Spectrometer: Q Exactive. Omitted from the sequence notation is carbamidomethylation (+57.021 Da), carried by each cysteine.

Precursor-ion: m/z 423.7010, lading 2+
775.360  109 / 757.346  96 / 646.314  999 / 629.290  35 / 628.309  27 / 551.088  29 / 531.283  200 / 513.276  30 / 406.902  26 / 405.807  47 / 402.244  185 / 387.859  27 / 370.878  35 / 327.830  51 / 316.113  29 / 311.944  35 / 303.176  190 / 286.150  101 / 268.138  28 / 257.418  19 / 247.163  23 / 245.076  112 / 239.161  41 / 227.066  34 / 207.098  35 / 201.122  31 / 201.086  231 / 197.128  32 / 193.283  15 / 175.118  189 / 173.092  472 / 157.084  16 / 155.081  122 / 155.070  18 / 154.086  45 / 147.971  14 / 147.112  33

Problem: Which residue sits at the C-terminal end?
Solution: R, arginine.

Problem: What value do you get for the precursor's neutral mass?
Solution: Neutral mass = 2 × (m/z − 1.00728) = 845.387 Da.

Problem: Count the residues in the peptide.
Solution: A total of 7 residues.

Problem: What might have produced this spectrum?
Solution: AQ(deam)DEVQR (confident)

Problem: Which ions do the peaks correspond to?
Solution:
173.092: a2
175.118: y1
201.086: b2
245.076: internal-Q(deam)D
286.150: y2-NH3
303.176: y2
316.113: b3
402.244: y3
513.276: y4-H2O
531.283: y4
628.309: y5-H2O
629.290: y5-NH3
646.314: y5
757.346: y6-H2O
775.360: y6

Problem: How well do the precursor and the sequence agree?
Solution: m/z (calc) = 423.7012; error = -0.5 ppm.